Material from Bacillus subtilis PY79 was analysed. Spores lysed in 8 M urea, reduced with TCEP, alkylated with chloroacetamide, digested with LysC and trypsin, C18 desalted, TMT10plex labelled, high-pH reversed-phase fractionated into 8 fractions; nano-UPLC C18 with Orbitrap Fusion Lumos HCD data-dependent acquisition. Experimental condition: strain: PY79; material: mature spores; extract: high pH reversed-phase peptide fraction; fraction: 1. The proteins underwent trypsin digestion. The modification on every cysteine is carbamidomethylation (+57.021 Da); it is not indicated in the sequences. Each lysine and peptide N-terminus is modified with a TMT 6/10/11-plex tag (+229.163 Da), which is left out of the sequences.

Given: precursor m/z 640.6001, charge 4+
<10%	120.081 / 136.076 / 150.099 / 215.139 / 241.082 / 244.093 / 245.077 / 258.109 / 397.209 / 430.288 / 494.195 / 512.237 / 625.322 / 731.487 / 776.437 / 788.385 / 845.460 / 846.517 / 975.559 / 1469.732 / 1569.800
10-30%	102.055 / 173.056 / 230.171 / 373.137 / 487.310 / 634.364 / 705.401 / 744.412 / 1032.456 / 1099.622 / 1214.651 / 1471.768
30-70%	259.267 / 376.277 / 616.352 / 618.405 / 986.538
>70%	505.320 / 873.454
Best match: SLGEQELLDQEIEDLIEK
Assignment confidence: confident
Modifications: only the fixed ones | Molecular formula: C106[13C]8H189N23[15N]2O40 | Mass error: -0.8 ppm | Cleavages seen: 14 of 17 | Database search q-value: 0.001 | Protein match: Cysteine--tRNA ligase (cysS, Q06752) | Protein positions: 409-426 | Species: Bacillus subtilis | Precursor neutral mass: 2558.371 Da
Interpreted peaks: 376.28 [y1 +K], 505.32 [y2 +E], 618.41 [y3 +I], 731.49 [y4 +L], 846.52 [y5 +D], 975.56 [y6 +E], 430.29 [b2 +SL], 487.31 [b3 +G], 616.35 [b4 +E], 744.41 [b5 +Q], 873.45 [b6 +E], 986.54 [b7 +L], 1099.62 [b8 +L], 1214.65 [b9 +D], 845.46 [a6], 244.09 [int. DQ], 245.08 [int. ED], 258.11 [int. EQ], 373.14 [int. DQE], 102.06 [immonium E], 230.17 [whole tag]